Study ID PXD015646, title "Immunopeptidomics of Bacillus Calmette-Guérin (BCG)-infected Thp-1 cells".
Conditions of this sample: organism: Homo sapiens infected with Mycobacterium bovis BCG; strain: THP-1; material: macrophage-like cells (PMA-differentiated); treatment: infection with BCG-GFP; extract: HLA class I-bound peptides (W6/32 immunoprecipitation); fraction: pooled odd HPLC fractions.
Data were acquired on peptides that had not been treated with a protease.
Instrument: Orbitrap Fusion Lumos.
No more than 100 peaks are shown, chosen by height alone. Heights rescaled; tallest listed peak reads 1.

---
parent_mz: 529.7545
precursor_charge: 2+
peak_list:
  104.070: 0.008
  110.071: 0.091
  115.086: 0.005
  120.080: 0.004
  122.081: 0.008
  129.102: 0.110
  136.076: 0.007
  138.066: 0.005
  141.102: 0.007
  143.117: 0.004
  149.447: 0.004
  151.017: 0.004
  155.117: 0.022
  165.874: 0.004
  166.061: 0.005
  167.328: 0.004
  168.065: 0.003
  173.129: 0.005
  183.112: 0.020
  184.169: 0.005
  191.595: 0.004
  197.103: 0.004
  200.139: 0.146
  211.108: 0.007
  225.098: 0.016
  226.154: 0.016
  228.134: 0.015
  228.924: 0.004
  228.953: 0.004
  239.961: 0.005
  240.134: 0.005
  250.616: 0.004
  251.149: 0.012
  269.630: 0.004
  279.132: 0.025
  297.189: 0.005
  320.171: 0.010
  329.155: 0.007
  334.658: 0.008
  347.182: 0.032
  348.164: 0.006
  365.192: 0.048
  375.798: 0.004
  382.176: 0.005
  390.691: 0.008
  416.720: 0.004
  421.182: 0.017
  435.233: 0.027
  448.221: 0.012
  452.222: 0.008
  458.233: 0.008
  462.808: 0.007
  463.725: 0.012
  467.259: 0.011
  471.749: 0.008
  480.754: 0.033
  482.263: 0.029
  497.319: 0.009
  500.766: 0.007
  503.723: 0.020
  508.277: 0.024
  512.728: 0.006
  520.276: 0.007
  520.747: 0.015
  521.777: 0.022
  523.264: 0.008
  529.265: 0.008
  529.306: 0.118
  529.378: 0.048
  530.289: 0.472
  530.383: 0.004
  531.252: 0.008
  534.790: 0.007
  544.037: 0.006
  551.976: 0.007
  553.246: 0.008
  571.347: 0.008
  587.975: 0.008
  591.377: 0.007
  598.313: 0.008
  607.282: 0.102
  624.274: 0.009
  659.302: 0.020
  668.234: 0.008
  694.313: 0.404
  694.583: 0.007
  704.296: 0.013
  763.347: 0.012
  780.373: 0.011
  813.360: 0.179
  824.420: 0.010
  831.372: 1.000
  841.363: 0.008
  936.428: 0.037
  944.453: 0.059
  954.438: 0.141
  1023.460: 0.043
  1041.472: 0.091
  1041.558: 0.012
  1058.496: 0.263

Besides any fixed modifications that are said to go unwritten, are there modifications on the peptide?
No, nothing to report.

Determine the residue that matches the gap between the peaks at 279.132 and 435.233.
The spacing of 156.101 matches arginine (R), whose residue mass is 156.101.

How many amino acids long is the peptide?
9 residues.

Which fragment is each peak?
279.132 [y2 +PY], 435.233 [y3 +R], 607.282 [y5 +GD], 694.313 [y6 +S], 831.372 [y7 +H], 944.453 [y8 +I], 228.134 [b2 +NI], 365.192 [b3 +H], 452.222 [b4 +S], 624.274 [b6 +GD], 780.373 [b7 +R], 390.691 [b7^2+], 813.360 [y7-18], 463.725 [y8-18^2+], 211.108 [b2-17], 347.182 [b3-18], 348.164 [b3-17], 763.347 [b7-17], 382.176 [b7-17^2+], 200.139 [a2], 520.747 [prec-18^2+], 1058.496 [prec], 197.103 [internal HS-28], 225.098 [internal HS], 251.149 [internal IH], 329.155 [internal GDR], 110.071 [Imm-H], 136.076 [Imm-Y]

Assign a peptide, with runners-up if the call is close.
NIHSGDRPY
Estimated confidence: 0.99

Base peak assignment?
For m/z 831.372, the assignment is y7: the last 7 residues (HSGDRPY), charge 1+.

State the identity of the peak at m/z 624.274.
The annotation at m/z 624.274 is b6, which stands for the first 6 residues (NIHSGD), charge 1+.

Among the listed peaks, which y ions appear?
y2, y3, y5, y6, y7 and y8.